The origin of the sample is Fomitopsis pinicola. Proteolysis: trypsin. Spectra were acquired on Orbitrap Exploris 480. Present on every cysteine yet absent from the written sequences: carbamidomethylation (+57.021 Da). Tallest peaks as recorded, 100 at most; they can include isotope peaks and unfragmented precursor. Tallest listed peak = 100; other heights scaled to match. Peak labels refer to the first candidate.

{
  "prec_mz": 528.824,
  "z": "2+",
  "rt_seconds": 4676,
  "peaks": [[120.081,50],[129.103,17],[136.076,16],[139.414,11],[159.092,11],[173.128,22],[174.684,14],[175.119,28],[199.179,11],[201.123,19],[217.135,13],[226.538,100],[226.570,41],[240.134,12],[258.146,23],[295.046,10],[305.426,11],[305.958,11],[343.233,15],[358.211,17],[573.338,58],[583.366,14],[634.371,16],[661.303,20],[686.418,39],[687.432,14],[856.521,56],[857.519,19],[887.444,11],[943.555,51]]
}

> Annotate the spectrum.
a2: 173.128
y1: 175.119
b2: 201.123
b3-H2O: 240.134
b3: 258.146
y5: 573.338
y6: 686.418
y8: 856.521
y8 iso1: 857.519
y9: 943.555

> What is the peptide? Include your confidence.
LSGLLGELVR
Match confidence: very high, 99%

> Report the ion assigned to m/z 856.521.
It is y8 at m/z 856.521: the last 8 residues (GLLGELVR), charge 1+.

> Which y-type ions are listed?
y1, y5, y6, y8 and y9.